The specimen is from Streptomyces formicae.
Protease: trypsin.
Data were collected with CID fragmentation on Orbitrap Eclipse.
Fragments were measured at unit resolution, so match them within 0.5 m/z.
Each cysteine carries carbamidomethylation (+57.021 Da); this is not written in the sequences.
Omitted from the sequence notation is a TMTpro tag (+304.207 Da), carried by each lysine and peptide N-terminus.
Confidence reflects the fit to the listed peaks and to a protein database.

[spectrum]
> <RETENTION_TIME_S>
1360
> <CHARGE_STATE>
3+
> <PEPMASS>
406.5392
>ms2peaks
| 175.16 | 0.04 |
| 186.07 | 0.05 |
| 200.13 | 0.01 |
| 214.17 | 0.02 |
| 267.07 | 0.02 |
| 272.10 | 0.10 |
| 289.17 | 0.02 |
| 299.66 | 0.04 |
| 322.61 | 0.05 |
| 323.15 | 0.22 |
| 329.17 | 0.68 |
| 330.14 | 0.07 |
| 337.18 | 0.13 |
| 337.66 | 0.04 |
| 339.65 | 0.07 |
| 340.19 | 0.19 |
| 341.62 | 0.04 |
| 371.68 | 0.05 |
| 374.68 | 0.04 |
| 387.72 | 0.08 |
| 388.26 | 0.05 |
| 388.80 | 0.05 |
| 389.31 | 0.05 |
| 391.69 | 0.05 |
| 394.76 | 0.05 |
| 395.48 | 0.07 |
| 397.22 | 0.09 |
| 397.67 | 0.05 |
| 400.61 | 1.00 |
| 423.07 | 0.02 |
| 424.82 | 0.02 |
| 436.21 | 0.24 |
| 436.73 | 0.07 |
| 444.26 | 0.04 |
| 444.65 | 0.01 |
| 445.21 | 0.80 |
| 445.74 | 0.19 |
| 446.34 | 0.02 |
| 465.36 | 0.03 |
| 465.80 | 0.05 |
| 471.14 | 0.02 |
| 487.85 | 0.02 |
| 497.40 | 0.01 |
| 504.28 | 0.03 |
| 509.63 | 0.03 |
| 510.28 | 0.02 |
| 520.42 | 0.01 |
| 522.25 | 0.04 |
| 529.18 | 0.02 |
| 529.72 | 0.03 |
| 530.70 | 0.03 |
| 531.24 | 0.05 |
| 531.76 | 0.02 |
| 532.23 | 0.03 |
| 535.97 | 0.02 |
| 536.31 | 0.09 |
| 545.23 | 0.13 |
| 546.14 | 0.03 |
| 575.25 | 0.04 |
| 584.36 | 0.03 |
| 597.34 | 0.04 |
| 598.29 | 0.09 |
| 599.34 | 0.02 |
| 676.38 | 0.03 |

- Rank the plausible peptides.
  1) CAHTDPGR 99%

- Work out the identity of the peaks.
    175.16 y1
  329.17 y3
  444.26 y4
  545.23 y5
  465.36 b1
  536.31 b2
  337.18 b3^2
  445.21 b5^2
  436.21 b5-H2O^2
  400.61 precursor-H2O^3
  546.14 y5 M+1

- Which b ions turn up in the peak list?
  b1, b2, b3 and b5.

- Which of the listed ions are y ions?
  y1, y3, y4 and y5.

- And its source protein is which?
  UL36 very large tegument protein (KY5_6700, A0A291QJH9), residues 471 to 478.